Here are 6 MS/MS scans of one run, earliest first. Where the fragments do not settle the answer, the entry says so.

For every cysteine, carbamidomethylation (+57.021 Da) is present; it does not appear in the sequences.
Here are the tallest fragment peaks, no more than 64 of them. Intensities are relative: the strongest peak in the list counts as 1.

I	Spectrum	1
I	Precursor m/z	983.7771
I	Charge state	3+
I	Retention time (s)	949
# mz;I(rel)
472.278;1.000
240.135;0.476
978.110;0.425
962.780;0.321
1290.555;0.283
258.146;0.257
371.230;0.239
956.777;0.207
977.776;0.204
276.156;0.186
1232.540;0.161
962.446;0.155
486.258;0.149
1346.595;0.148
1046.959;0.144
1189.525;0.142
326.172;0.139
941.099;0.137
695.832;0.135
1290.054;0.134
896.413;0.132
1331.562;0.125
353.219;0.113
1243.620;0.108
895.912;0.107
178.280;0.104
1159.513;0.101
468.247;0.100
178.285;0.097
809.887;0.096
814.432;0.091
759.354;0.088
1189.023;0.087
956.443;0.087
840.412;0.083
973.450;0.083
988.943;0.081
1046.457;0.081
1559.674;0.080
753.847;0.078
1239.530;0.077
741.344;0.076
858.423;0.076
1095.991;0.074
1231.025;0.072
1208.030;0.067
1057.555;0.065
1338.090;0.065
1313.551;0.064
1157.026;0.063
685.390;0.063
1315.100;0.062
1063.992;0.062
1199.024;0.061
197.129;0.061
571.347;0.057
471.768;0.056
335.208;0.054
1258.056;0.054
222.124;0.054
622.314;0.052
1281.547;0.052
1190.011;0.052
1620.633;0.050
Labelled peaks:
276.156: y2
472.278: y4
571.347: y5
685.390: y6
814.432: y7
471.768: y8^2+
1057.555: y9
1243.620: y11
622.314: y11^2+
695.832: y12^2+
809.887: y14^2+
895.912: y16^2+
988.943: y18^2+
1046.457: y19^2+
1095.991: y20^2+
1189.023: y22^2+
1232.540: y23^2+
1290.054: y24^2+
1346.595: y25^2+
258.146: b2
371.230: b3
486.258: b4
759.354: b7
858.423: b8
973.450: b9
1159.513: b11
1331.562: b13
1559.674: b15
1239.530: b23^2+
1063.992: y20-CH4SO^2+
1157.026: y22-CH4SO^2+
1258.056: y24-CH4SO^2+
1281.547: y24-NH3^2+
1338.090: y25-NH3^2+
240.135: b2-H2O
353.219: b3-H2O
468.247: b4-H2O
741.344: b7-H2O
840.412: b8-H2O
1313.551: b13-H2O
1231.025: b23-NH3^2+
962.446: prec-CH4SO^3+
977.776: prec-H2O^3+
978.110: prec-NH3^3+
197.129: internal-VP
326.172: internal-PVE
896.413: y16^2+ isotope
962.780: prec-CH4SO^3+ isotope
1046.959: y19^2+ isotope
1189.525: y22^2+ isotope
1290.555: y24^2+ isotope
Shortlist:
#1 EKLDSGEVDADGDIDM(+15.99)GEDKENVPVEK, 0.99
Elemental formula: C120H193N31O53S
Cleavages seen: 18 of 26

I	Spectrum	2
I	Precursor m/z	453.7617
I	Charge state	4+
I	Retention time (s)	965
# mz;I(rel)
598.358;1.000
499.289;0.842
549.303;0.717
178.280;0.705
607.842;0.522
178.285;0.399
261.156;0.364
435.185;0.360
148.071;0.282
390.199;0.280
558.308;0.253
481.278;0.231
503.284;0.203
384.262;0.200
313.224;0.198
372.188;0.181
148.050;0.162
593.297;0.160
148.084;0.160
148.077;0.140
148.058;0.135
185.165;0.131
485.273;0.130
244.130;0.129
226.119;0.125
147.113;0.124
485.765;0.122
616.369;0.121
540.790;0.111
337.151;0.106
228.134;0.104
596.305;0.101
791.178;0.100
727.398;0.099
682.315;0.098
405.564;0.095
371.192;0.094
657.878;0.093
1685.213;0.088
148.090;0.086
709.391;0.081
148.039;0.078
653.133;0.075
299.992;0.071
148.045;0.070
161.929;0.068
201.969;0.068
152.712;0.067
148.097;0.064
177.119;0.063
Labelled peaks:
147.113: y1
261.156: y2
390.199: y3
503.284: y4
616.369: y5
558.308: y9^2+
607.842: y10^2+
405.564: y10^3+
313.224: b3
384.262: b4
499.289: b5
598.358: b6
244.130: y2-NH3
372.188: y3-H2O
485.273: y4-H2O
485.765: y8-NH3^2+
549.303: y9-H2O^2+
481.278: b5-H2O
228.134: internal-VQ
371.192: internal-ALAD
Shortlist:
#1 KALADVVQQDKLIENK, 0.99
Elemental formula: C79H138N22O26
Cleavages seen: 10 of 15

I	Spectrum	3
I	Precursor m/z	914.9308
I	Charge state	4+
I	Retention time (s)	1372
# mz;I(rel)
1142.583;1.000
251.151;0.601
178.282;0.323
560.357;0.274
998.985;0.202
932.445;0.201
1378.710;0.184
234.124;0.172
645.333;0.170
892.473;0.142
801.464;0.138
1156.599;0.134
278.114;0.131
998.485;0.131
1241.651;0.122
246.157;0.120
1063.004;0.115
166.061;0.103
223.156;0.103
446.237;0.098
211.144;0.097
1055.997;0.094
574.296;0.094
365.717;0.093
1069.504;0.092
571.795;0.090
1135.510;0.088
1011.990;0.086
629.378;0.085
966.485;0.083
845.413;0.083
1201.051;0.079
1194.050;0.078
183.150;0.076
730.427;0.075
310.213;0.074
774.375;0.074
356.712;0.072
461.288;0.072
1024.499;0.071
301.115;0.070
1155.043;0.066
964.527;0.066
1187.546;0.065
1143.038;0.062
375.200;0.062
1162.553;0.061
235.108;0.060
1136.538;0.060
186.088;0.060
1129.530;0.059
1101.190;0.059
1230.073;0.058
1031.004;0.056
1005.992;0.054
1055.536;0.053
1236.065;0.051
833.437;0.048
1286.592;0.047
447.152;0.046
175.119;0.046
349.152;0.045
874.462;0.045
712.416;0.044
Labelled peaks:
175.119: y1
251.151: b2
461.288: b4
560.357: b5
892.473: b8
1055.536: b9
1236.065: b22^2+
1011.990: y19-NH3^2+
1069.504: y20-NH3^2+
1143.038: y21-NH3^2+
874.462: b8-H2O
223.156: a2
301.115: internal-NAD
310.213: internal-PLV
349.152: internal-AYN
Shortlist:
#1 LHPLVCTAYNADFDGDQM(+15.99)AVHVPLSVEAQAESR, 0.60

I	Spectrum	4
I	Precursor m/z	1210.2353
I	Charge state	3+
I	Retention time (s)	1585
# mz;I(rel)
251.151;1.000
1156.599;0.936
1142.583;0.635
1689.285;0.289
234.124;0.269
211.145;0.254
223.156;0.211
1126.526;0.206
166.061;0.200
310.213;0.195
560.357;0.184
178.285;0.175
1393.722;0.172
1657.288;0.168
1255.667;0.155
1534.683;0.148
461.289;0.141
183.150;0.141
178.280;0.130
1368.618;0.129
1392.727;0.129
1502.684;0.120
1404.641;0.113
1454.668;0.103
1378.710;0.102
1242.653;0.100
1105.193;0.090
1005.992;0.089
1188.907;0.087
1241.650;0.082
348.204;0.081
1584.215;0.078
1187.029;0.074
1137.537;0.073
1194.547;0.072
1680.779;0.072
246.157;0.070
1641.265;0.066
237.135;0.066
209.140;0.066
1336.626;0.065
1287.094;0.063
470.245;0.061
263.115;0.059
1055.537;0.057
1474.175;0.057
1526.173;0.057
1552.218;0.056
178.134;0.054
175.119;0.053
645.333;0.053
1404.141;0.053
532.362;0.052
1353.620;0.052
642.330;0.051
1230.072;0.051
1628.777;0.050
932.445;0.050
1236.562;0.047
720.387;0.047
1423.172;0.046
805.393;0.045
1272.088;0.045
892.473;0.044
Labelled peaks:
175.119: y1
246.157: y2
645.333: y6
1137.537: y21^2+
1404.641: y26^2+
251.151: b2
348.204: b3
461.289: b4
560.357: b5
720.387: b6
892.473: b8
1055.537: b9
1526.173: y28-H2O^2+
1680.779: y31-H2O^2+
223.156: a2
532.362: a5
1188.907: prec-CH4SO^3+
310.213: internal-PLV
470.245: internal-PLVC
642.330: internal-PLVCTA
Shortlist:
#1 LHPLVCTAYNADFDGDQM(+15.99)AVHVPLSSEAQAEAR, 0.90
Elemental formula: C155H238N44O53S2
Cleavages seen: 12 of 32

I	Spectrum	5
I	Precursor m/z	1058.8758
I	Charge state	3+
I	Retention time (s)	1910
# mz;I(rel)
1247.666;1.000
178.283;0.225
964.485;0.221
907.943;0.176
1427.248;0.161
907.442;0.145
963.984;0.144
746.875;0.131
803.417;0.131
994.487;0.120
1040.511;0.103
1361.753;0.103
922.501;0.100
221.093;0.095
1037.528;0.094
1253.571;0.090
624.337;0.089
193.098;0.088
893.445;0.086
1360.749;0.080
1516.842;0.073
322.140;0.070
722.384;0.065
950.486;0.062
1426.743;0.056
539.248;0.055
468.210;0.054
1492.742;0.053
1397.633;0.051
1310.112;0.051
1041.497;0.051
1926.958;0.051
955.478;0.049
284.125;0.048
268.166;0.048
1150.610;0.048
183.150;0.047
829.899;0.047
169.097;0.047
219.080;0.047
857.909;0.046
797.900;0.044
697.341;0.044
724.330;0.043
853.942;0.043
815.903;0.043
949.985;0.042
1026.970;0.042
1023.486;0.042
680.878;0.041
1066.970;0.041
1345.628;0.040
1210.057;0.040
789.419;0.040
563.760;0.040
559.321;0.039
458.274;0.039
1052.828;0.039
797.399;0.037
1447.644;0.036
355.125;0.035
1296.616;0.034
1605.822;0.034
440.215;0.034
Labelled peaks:
458.274: y4
559.321: y5
722.384: y6
922.501: y8
1037.528: y9
1150.610: y10
1247.666: y11
624.337: y11^2+
1360.749: y12
680.878: y12^2+
1516.842: y14
221.093: b2
829.899: b15^2+
907.943: b17^2+
964.485: b18^2+
955.478: b18-H2O^2+
193.098: a2
169.097: internal-PA
268.166: internal-PIG
284.125: internal-PAD
1361.753: y12 isotope
Shortlist:
#1 GYSPADTNKRDDQPIGVIPIDSIYTPVSR, 0.90
Elemental formula: C139H220N38O47
Cleavages seen: 10 of 28

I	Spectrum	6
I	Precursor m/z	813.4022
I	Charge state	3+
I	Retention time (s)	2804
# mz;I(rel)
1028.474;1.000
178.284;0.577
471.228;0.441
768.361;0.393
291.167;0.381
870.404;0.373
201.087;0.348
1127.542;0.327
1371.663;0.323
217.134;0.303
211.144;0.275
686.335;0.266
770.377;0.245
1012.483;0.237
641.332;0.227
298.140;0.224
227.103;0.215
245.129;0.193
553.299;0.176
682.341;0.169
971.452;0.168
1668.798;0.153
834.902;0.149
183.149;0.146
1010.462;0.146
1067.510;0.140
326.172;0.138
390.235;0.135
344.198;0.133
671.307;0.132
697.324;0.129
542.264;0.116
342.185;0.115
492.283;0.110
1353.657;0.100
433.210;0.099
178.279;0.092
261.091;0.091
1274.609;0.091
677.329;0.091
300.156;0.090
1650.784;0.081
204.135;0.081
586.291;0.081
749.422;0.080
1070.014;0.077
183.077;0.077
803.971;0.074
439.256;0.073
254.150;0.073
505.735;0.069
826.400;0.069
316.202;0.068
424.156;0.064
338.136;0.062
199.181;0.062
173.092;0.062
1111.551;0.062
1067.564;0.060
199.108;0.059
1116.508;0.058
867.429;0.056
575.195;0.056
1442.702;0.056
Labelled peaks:
870.404: y8
971.452: y9
1028.474: y10
1127.542: y11
1274.609: y12
1371.663: y13
686.335: y13^2+
1442.702: y14
1668.798: y16
834.902: y16^2+
770.377: b7
867.429: b8
1067.510: b10
1010.462: y10-H2O
505.735: y10-H2O^2+
1353.657: y13-H2O
677.329: y13-H2O^2+
1650.784: y16-H2O
183.077: b2-NH3
492.283: b5-NH3
Shortlist:
#1 QAVPLM(+15.99)NPEAPFVGTGMEHVAAR, 0.90
Elemental formula: C106H168N30O32S2
Cleavages seen: 9 of 22

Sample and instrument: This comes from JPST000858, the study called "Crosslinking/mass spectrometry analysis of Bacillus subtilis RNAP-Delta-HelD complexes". Conditions of this sample: organism: Bacillus subtilis; material: purified RNA polymerase complex; genotype: RNAP from helD and rpoE (delta) deletion strain; treatment: HelD added; extract: SEC-enriched crosslinked peptides; fraction: SEC fraction 5. The proteins underwent trypsin digestion. What were the spectra measured on? Orbitrap Fusion Lumos.